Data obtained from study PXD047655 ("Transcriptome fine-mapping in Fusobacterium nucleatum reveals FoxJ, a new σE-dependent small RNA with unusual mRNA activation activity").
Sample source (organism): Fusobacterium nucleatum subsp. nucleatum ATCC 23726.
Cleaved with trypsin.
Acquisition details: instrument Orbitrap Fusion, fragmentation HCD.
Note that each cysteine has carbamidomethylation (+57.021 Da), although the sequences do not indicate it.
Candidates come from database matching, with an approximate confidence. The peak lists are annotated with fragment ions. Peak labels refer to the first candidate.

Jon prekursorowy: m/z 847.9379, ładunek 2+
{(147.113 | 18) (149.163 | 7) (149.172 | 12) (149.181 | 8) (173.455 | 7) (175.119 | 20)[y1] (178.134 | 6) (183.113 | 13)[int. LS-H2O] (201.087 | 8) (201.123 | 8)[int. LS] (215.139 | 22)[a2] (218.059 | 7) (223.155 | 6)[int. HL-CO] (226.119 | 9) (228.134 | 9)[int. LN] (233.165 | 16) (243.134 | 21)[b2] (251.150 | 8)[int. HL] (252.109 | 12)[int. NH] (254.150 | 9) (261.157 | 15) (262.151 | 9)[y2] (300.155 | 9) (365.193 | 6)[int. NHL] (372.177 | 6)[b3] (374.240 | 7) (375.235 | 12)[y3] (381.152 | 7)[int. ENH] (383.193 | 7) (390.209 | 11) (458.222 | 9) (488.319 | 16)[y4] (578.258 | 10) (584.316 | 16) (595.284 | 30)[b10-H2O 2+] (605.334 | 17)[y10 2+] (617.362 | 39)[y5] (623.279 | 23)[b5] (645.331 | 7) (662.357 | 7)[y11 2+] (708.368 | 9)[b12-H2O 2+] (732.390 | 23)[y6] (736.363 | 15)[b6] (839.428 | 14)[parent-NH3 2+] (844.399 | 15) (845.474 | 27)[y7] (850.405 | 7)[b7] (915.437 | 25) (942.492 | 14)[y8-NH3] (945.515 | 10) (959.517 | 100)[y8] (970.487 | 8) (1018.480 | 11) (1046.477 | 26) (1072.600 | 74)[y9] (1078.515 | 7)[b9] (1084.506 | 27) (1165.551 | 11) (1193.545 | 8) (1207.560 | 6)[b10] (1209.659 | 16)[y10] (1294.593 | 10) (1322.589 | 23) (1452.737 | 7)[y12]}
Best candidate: IEENHLNLDEILSR
Confidence: confident, 99%
Modified residues: none | Matched intensity: 62% | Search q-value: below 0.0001 | Protein match: TIGR03545 family protein (HMPREF0397_0789, D5RC54) | Protein positions: 150-163 | Species: Fusobacterium nucleatum | Residues whose order the peaks leave open: I1-E2